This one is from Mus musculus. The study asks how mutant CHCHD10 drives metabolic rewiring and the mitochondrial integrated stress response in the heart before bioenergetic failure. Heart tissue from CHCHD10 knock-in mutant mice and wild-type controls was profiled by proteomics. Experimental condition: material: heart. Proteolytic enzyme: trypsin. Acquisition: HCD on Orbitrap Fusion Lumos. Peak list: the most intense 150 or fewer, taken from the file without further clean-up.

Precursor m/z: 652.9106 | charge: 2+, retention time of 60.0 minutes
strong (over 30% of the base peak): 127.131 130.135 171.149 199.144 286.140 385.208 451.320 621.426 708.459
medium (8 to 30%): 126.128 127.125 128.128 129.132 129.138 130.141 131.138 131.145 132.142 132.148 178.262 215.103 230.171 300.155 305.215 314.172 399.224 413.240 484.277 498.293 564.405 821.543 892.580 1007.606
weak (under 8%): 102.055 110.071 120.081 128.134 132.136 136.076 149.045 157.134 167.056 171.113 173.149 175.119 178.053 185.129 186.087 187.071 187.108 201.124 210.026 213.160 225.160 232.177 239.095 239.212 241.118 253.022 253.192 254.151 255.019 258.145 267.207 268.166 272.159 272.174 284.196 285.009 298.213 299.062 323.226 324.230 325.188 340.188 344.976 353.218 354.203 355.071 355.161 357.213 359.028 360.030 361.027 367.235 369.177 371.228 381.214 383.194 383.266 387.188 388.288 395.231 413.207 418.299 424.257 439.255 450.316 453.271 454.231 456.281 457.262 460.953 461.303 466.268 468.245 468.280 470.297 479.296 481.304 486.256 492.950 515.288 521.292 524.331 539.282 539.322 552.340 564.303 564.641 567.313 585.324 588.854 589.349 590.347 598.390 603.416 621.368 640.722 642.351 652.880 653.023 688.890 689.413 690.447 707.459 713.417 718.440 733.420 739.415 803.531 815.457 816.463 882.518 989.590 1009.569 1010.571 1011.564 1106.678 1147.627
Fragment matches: reporter = 126.13, reporter = 127.13, reporter = 127.13, reporter = 128.13, reporter = 128.13, reporter = 129.13, reporter = 129.14, reporter = 130.14, reporter = 130.14, reporter = 131.14, reporter = 131.15, reporter = 132.14, reporter = 132.14, reporter = 132.15, internal AL-CO = 157.13, internal GL = 171.11, a2 = 171.15, internal AL = 185.13, internal DA = 187.07, internal VD-CO = 187.11, b2 = 199.14, internal LS = 201.12, internal VD = 215.10, internal ALS-H2O = 254.15, internal LSG = 258.15, internal ALS = 272.16, internal VDA = 286.14, b3 = 298.21, internal DAL = 300.16, cleaved tag = 305.22, internal VVD = 314.17, internal LSGL = 371.23, internal VVDA = 385.21, internal DALS = 387.19, b4-H2O = 395.23, internal VDAL = 399.22, b4 = 413.24, y1 = 451.32, a5 = 456.28, b5-H2O = 466.27, b5 = 484.28, y2 = 564.41, y3-H2O = 603.42, y3 = 621.43, y4-H2O = 690.45, y4 = 708.46, y5-H2O = 803.53, y5 = 821.54, y6 = 892.58, y7-H2O = 989.59, y7 = 1007.61, y8 = 1106.68
Leading candidate: VVVDALSGLK[TMTpro] (0.99)
Mods: a TMTpro tag on K10; Elemental formula: C53[13C]7H106N12[15N]2O17; Matched intensity: 77%; Cleavages seen: 8 of 9; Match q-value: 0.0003; Protein match: Creatine kinase U-type, mitochondrial (Ckmt1, P30275); Location: 191-200; Residues whose order the peaks leave open: none